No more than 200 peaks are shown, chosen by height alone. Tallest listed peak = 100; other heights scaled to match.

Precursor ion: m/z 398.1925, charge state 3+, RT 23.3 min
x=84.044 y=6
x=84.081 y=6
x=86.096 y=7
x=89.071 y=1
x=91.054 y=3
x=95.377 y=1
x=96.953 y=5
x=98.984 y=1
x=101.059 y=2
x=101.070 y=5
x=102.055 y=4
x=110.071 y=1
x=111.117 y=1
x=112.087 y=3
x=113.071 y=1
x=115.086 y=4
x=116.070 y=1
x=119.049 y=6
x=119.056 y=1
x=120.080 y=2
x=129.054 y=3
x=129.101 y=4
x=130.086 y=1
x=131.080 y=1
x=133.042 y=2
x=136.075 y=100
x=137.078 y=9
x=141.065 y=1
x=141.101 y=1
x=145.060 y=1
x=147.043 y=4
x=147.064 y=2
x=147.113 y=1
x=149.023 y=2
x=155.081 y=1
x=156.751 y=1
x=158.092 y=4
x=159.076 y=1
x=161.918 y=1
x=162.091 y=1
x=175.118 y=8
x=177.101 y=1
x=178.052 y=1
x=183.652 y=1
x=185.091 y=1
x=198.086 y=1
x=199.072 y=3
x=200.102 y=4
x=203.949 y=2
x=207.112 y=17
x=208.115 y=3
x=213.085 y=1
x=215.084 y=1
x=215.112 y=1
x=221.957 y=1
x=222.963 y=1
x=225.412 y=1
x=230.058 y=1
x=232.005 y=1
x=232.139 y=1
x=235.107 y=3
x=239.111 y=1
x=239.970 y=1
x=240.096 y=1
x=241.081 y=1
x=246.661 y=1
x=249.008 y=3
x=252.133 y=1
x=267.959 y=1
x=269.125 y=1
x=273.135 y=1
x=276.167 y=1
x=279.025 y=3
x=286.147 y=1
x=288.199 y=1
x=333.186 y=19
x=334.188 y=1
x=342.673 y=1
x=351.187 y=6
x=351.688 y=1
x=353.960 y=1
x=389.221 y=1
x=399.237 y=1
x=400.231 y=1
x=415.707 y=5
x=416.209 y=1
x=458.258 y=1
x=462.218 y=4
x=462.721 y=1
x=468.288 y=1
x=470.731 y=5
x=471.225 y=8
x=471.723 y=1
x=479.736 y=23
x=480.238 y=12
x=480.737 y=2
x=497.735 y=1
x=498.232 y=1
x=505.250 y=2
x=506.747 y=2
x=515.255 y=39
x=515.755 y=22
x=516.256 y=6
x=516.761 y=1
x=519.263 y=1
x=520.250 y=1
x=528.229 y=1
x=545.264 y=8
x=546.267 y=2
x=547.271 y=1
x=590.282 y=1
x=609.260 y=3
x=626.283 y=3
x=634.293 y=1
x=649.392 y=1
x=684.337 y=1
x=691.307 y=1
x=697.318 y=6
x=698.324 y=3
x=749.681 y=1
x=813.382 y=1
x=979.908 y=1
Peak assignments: 175.118 y1 +R, 232.139 y2 +G, 333.186 y3 +T, 545.264 y5 +PD, 273.135 y5(2+), 351.187 y6(2+) +R, 415.707 y7(2+) +E, 479.736 y8(2+) +Q, 515.255 y9(2+) +A, 235.107 b2 +YA, 158.092 y1-17, 215.112 y2-17, 684.337 y6-17, 342.673 y6-17(2+), 813.382 y7-17, 470.731 y8-18(2+), 471.225 y8-17(2+), 207.112 a2, 131.080 int. TG-28, 141.065 int. TG-18, 159.076 int. TG, 185.091 int. PD-28, 200.102 int. AQ, 213.085 int. PD, 286.147 int. ER, 498.232 int. ERPD, 84.044 imm E-18, 101.070 imm Q, 102.055 imm E, 112.087 imm R-17, 136.075 imm Y, 137.078 imm Y+i, 208.115 a2+i, 334.188 y3+i, 351.688 y6(2+)+i, 416.209 y7(2+)+i, 471.723 y8-17(2+)+i, 480.238 y8(2+)+i, 480.737 y8(2+)+2i, 515.755 y9(2+)+i, 516.256 y9(2+)+2i, 516.761 y9(2+)+3i, 546.267 y5+i, 547.271 y5+2i
Candidate peptides: {"YAQERPDTGR": 0.99}
Modifications: none; Formula: C49H77N17O18; Theoretical neutral mass: 1191.5632 Da; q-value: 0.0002; Measured neutral mass: 1191.556 Da; Stretches of unproven order: P6-D7

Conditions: Conditions of this sample: organism: Rattus norvegicus. The digesting enzyme was trypsin. The peptide ions were fragmented by HCD; the mass spectrometer was Q Exactive.